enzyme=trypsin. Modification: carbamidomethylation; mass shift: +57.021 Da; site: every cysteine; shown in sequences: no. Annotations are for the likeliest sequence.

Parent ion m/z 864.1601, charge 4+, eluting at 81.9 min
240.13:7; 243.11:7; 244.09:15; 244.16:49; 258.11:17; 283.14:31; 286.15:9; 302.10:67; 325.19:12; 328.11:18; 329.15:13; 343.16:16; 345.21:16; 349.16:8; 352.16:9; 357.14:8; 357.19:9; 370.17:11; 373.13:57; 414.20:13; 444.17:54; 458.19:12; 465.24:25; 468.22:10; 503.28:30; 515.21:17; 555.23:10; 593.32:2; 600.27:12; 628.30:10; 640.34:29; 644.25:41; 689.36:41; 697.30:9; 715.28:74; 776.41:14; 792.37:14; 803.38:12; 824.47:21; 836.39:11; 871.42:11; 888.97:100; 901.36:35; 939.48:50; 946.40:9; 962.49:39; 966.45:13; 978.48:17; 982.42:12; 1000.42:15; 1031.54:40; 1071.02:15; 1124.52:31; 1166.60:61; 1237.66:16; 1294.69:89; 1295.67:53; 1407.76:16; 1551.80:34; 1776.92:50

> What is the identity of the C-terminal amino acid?
Lysine, symbol K.

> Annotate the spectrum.
y2 +PK = 244.16 | y3 +T = 345.21 | y5 +SA = 503.28 | y6 +H = 640.34 | y8 +AL = 824.47 | y9 +D = 939.48 | y12 +GGI = 1166.60 | y13 +A = 1237.66 | y14 +G = 1294.69 | y15 +I = 1407.76 | y17 +GS = 1551.80 | y17(2+) = 776.41 | y19 +PQ = 1776.92 | y19(2+) = 888.97 | y20(2+) +F = 962.49 | b3 +DAD = 302.10 | b4 +A = 373.13 | b5 +A = 444.17 | b6 +A = 515.21 | b7 +E = 644.25 | b8 +A = 715.28 | b9 +W = 901.36 | b10 +V = 1000.42 | b10-18 = 982.42 | internal-GAGG = 243.11 | internal-NE = 244.09 | internal-ADA = 258.11 | internal-PQG = 283.14 | internal-WV = 286.15 | internal-ADAA = 329.15 | internal-AAAE = 343.16 | internal-AWV = 357.19 | internal-PQGS = 370.17 | internal-VANE = 414.20

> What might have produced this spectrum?
DADAAAEAWVANETDFPQGSIGAGGIDALHSATPK 99%

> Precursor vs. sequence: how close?
The m/z should be 864.1603 in theory, so the error is -0.2 ppm.